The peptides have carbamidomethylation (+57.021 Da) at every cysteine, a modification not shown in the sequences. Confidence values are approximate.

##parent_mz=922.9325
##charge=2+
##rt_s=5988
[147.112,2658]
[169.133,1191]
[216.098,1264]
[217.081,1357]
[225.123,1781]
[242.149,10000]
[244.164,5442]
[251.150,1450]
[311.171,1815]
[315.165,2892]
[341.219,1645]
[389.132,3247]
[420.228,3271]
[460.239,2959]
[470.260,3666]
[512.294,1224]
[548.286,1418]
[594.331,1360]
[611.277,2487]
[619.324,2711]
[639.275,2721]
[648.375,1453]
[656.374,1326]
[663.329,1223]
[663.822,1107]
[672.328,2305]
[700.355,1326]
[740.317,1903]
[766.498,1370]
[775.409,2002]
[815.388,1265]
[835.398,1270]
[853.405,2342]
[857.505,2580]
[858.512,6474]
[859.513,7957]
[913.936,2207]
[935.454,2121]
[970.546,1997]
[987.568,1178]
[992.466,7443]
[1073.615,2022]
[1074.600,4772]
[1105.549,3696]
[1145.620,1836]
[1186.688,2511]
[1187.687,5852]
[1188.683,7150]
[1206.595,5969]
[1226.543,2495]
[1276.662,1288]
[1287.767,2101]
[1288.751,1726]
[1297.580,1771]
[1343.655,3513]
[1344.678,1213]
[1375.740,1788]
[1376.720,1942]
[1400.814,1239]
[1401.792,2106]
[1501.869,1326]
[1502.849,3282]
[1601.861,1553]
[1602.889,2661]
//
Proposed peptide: SEGDIHTLGCGVAQCLK (0.99)
Elemental formula: C75H125N23O27S2
Calculated mass: 1843.8557 Da
Cleavages seen: 12 of 16
Protein match: Integrin alpha-V (ITGAV, P06756)
Protein positions: 895-911
Species: Homo sapiens
Precursor neutral mass: 1843.850 Da
Residues whose order the peaks leave open: S1-E2, G3-D4, G11-V12, C15-L16
Ion assignments:
147.112  y1
217.081  b2
389.132  b4
420.228  y3
548.286  y4
611.277  a6
619.324  y5
639.275  b6
663.329  y12-H2O++
663.822  y12-NH3++
672.328  y12++
740.317  b7
775.409  y7
835.398  b8-H2O
853.405  b8
913.936  precursor-H2O++
935.454  y8
992.466  y9
1105.549  y10
1206.595  y11
1226.543  b12
1297.580  b13
1343.655  y12

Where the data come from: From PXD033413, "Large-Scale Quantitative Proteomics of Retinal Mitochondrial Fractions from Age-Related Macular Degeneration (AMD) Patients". Derived from Homo sapiens. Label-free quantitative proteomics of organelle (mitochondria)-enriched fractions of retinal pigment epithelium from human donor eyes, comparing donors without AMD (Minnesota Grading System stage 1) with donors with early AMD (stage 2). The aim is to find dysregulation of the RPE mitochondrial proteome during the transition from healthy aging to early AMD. Sample details: material: retinal pigment epithelium, organelle-enriched fraction; clinical group: no AMD (Minnesota Grading System stage 1). Digestion was done with trypsin. Tandem mass spectra were obtained on Orbitrap Fusion Lumos.